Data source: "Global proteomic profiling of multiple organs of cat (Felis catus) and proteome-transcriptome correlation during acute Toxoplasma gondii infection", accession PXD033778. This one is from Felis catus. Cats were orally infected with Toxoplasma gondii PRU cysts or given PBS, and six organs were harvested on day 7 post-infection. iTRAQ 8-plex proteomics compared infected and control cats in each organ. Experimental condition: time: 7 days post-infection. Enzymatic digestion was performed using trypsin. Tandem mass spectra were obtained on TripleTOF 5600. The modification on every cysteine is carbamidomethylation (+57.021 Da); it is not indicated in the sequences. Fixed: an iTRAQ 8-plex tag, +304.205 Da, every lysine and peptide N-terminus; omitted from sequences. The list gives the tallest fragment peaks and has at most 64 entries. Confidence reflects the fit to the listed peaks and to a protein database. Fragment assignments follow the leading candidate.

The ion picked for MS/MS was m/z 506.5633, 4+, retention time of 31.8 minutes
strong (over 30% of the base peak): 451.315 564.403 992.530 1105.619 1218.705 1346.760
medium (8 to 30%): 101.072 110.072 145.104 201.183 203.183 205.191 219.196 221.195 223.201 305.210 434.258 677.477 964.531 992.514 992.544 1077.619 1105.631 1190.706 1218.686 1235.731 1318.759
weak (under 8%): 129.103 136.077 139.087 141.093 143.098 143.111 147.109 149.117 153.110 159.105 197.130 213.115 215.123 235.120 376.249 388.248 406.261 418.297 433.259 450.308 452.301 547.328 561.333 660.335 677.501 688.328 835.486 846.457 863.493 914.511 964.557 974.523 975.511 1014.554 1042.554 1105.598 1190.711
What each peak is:
451.315 y1
564.403 y2
677.477 y3
406.261 b1
863.493 b5
992.530 b6
1105.619 b7
1218.705 b8
1346.760 b9
846.457 b5-NH3
974.523 b6-H2O
975.511 b6-NH3
1077.619 a7
1190.706 a8
1318.759 a9
101.072 imm(Q)
Top hit: TATREEILQILK
Confidence: 99%
Mods: only the fixed ones
Monoisotopic mass: 2022.2298 Da
Explained intensity: 52%
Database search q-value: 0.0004
Protein: Microsomal triglyceride transfer protein large subunit (MTTP, A0ABI7ZNJ9)
Location: 338-349
Observed mass: 2022.224 Da